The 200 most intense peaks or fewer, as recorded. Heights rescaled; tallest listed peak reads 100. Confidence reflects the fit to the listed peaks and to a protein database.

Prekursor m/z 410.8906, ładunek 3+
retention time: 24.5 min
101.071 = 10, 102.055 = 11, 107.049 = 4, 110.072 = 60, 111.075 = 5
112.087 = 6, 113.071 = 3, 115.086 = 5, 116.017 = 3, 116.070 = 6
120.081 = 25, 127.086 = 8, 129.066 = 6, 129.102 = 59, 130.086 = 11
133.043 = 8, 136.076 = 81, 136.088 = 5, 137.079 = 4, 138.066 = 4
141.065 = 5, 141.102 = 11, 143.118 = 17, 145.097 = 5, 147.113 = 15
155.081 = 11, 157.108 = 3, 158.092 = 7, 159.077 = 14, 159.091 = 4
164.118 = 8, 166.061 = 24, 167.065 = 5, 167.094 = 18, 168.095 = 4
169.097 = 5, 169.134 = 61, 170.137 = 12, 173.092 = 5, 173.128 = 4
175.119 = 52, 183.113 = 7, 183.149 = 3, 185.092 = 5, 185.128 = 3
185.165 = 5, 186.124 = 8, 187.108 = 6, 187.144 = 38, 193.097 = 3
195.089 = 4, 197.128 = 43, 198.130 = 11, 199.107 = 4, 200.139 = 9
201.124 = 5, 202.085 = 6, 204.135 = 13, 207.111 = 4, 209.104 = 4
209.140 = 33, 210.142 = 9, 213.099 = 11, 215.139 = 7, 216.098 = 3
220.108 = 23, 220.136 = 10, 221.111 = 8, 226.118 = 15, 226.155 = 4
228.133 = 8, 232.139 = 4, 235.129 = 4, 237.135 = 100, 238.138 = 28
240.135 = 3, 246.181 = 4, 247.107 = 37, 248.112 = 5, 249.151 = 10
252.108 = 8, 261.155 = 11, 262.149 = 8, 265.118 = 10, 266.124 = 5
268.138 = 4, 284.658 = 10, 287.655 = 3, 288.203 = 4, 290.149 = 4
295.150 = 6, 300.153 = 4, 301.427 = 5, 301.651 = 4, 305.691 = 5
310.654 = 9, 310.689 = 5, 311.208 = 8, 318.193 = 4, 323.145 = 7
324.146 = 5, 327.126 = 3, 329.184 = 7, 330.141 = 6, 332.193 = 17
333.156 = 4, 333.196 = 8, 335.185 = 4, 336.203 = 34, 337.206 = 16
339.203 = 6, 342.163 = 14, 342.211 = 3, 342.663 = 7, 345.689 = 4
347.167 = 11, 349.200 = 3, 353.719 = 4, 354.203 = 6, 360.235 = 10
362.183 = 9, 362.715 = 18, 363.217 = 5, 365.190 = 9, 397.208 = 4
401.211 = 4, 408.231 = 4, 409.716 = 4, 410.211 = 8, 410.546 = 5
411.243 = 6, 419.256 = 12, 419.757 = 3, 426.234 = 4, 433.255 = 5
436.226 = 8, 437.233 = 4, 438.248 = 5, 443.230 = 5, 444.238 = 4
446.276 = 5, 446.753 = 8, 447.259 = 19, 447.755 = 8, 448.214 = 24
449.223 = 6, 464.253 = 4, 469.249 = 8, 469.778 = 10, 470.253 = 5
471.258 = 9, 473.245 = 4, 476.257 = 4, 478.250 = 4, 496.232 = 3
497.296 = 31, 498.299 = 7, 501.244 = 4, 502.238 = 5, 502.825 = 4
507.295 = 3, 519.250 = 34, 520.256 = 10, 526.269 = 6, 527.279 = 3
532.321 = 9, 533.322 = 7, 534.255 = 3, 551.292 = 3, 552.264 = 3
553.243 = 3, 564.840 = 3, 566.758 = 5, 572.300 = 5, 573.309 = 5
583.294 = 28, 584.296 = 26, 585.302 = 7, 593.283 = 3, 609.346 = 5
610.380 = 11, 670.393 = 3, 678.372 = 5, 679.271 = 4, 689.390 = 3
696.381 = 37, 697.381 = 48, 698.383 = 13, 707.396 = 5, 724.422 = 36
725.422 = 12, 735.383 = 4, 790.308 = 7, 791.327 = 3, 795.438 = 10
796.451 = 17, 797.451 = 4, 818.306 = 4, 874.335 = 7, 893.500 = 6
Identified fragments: y1+ +R at 175.12, y2+ +K(cam) at 360.24, y3+ +H at 497.30, y3++ at 249.15, y4+ +I at 610.38, y4++ at 305.69, y5+ +N at 724.42, y5++ at 362.72, y6++ +I at 419.26, y7++ +T at 469.78, y1-H2O+ at 157.11, y1-NH3+ at 158.09, y5-NH3+ at 707.40, y5-NH3++ at 354.20, a1+ at 102.06, a2+ at 265.12, internal TIN at 329.18, Imm-H at 110.07, Imm-R-NH3 at 112.09, Imm-Y at 136.08, Imm-H isotope at 111.08, Imm-Y isotope at 137.08, y5++ isotope at 363.22, y6++ isotope at 419.76, y3+ isotope at 498.30, y5+ isotope at 725.42
Shortlist:
  EYTINIHK(cam)R, probability 0.70
  EYTINIH(cam)KR, probability 0.20
Protein: Large ribosomal subunit protein eL31 (RPL31, F6YC23) | Organism: Equus caballus | Precursor neutral mass: 1229.650 Da

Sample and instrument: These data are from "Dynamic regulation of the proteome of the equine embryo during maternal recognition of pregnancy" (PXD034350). Sampled organism(s): Equus caballus. Experimental condition: material: embryo (conceptus). The sample was digested using trypsin. Instrument used: Q Exactive HF. Fragmentation used: HCD.